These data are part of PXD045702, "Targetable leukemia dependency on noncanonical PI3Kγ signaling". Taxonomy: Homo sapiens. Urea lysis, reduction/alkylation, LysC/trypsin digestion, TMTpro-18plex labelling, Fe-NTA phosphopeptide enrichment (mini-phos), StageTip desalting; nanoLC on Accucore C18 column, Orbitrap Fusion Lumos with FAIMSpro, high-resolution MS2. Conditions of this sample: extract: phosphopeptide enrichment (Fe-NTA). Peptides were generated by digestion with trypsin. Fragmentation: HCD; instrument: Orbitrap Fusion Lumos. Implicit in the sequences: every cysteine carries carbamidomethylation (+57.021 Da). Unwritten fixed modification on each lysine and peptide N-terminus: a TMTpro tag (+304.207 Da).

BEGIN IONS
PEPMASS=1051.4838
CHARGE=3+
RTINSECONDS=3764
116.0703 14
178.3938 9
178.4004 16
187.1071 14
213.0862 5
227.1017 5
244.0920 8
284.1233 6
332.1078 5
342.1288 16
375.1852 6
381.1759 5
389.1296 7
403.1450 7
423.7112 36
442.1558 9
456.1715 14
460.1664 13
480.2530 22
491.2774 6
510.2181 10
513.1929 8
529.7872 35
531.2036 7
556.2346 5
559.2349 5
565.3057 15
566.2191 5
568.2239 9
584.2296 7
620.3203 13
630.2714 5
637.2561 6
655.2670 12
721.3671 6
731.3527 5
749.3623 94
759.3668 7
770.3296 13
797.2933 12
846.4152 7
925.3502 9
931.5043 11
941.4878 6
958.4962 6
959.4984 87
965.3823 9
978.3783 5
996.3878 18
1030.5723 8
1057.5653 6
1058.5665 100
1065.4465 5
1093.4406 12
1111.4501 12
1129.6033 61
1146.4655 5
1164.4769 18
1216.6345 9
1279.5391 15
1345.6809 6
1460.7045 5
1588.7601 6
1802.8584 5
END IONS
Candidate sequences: {"GEEEPLVASEDGAVDAPAPDEPEGGDGAAP": 0.99}
Modified residues: only the fixed ones; Calculated mass: 3151.4278 Da; Bonds covered: 17 of 29; From protein: Leukosialin (SPN, P16150); Residues: 371-400; Protein's organism: Homo sapiens; Stretches of unproven order: G1-E2, G12-A13, V14-D15, P17-A18, P19-E21, P22-A28
What each peak is: 116.0703 is y1, 187.1071 is y2, 213.0862 is internal PD, 227.1017 is internal EP, 244.0920 is internal DGA, 284.1233 is internal DAP, 332.1078 is internal SED, 342.1288 is internal PDE, 381.1759 is internal PAPD, 389.1296 is internal SEDG, 403.1450 is internal ASED, 456.1715 is internal PEGGD, 491.2774 is b2, 510.2181 is internal PAPDE, 513.1929 is internal PEGGDG, 568.2239 is internal PDEPE, 620.3203 is b3, 655.2670 is y8-18, 721.3671 is a4, 731.3527 is b4-18, 749.3623 is b4, 770.3296 is y9, 846.4152 is b5, 931.5043 is a6, 941.4878 is b6-18, 959.4984 is b6, 996.3878 is y11-18, 1030.5723 is a7, 1058.5665 is b7, 1093.4406 is y12-18, 1111.4501 is y12, 1129.6033 is b8, 1164.4769 is y13-18, 1216.6345 is b9, 1279.5391 is y14, 1345.6809 is b10, 1460.7045 is b11, 1588.7601 is b13, 1802.8584 is b15